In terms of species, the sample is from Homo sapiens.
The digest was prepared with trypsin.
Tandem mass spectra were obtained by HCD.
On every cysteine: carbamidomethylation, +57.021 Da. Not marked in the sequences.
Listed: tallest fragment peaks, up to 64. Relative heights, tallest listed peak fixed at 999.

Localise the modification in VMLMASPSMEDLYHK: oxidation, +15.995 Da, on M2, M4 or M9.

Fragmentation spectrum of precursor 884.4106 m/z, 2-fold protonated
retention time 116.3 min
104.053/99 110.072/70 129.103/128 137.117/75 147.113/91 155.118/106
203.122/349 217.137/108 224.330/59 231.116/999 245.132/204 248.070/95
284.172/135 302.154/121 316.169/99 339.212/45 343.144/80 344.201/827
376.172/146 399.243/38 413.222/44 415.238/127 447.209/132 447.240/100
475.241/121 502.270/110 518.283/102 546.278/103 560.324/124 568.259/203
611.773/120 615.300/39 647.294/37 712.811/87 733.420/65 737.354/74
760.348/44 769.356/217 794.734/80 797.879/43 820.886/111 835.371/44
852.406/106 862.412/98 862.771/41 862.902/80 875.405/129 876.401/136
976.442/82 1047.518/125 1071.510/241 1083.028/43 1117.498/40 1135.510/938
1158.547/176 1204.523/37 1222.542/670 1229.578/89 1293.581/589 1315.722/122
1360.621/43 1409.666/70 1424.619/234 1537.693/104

Assigned site M9: VMLMASPSM[+15.9949]EDLYHK. What is seen for y9 at 1135.510, y10 at 1222.542 and y11 at 1293.581 fits M9 and does not fit M4. Checked against b2 at 231.116, b3 at 344.201 and y9 at 1135.510: M9 fits, no fit for M2.

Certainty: 99%
Identified fragments: imm M (104.053), imm H (110.072), y1-H2O (129.103), y1 (147.113), a2 (203.122), ML-CO internal (217.137), b2 (231.116), ML internal (245.132), y2 (284.172), LMA internal (316.169), b3 (344.201), MLM internal (376.172), MLMA internal (447.209), y3 (447.240), b4 (475.241), a5 (518.283), b5 (546.278), y4 (560.324), y9++ (568.259), y10++ (611.773), b6-H2O (615.300), y11++ (647.294), y12++ (712.811), y13-CH4SO++ (737.354), y13-H2O++ (760.348), y13++ (769.356), precursor-CH4SO++ (852.406), precursor-H2O++ (875.405), y9-CH4SO (1071.510), y9-H2O (1117.498), y9 (1135.510), y10-CH4SO (1158.547), y10-H2O (1204.523), y10 (1222.542), y11-CH4SO (1229.578), y11 (1293.581), y12-CH4SO (1360.621), y12 (1424.619), y13 (1537.693)